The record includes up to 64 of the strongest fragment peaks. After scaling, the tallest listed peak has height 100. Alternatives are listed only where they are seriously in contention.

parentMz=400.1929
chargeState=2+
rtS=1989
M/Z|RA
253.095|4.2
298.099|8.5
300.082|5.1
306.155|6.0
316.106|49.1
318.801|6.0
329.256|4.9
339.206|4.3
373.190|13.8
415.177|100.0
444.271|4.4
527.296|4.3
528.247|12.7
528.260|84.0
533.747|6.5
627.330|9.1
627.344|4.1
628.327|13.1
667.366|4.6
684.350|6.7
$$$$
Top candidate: DGVIVC[Carbamidomethyl]H - high, 99%
Modified residues: carbamidomethylation on C6 | Calculated monoisotopic mass: 798.3694 Da | Error: +2.3 ppm | Intensity explained: 77% | Bond coverage: 5 of 6 | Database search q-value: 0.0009
Fragment matches: 415.177 is y3 | 528.260 is y4 | 316.106 is y2 | 373.190 is int IVC[Carbamidomethyl] | 627.330 is y5 | 298.099 is y2-H2O | 684.350 is y6

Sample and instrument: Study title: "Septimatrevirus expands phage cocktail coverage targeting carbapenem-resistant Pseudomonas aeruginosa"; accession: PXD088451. Enzyme: trypsin. Which instrument? timsTOF HT.